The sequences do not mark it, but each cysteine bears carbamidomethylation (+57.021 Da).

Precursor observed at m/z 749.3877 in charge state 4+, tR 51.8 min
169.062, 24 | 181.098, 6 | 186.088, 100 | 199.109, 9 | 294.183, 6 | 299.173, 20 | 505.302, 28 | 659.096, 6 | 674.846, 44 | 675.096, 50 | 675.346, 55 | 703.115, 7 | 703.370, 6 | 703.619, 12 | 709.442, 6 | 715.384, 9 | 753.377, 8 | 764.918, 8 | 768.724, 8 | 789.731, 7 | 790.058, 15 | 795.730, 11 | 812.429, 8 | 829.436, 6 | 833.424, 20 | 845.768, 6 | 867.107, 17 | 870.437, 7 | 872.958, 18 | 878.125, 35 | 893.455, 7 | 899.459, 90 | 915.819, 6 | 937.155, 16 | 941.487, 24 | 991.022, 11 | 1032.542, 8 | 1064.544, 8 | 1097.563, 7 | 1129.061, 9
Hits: {"GQLPTIQEM[+15.9949]VHSEVAAYDSGRPGPLLGR": "near certain"}
Elemental formula: C129H208N38O42S
Theoretical neutral mass: 2993.5029 Da
Intensity explained: 83%
From protein: TOX high mobility group box family member 2 (TOX2, Q96NM4)
Position in protein: 142-169
Precursor neutral mass: 2993.522 Da
Order not shown by the fragments: G1-Q2, A15-D18, S19-R21, P22-R28
Explained peaks: 709.442 -> y7; 505.302 -> y10^2; 715.384 -> y14^2; 764.918 -> y15^2; 829.436 -> y16^2; 872.958 -> y17^2; 941.487 -> y18^2; 991.022 -> y19^2; 1064.544 -> y20^2; 1129.061 -> y21^2; 795.730 -> y22^3; 833.424 -> y23^3; 867.107 -> y24^3; 899.459 -> y25^3; 674.846 -> y25^4; 937.155 -> y26^3; 703.115 -> y26^4; 186.088 -> b2; 299.173 -> b3; 1032.542 -> y20-64^2; 169.062 -> b2-17; 181.098 -> int. PT-18; 199.109 -> int. PT; 675.096 -> y25^4 isotope; 675.346 -> y25^4 2nd isotope; 703.370 -> y26^4 isotope; 703.619 -> y26^4 2nd isotope

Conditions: In terms of species, the sample is from Homo sapiens. These are HCD spectra.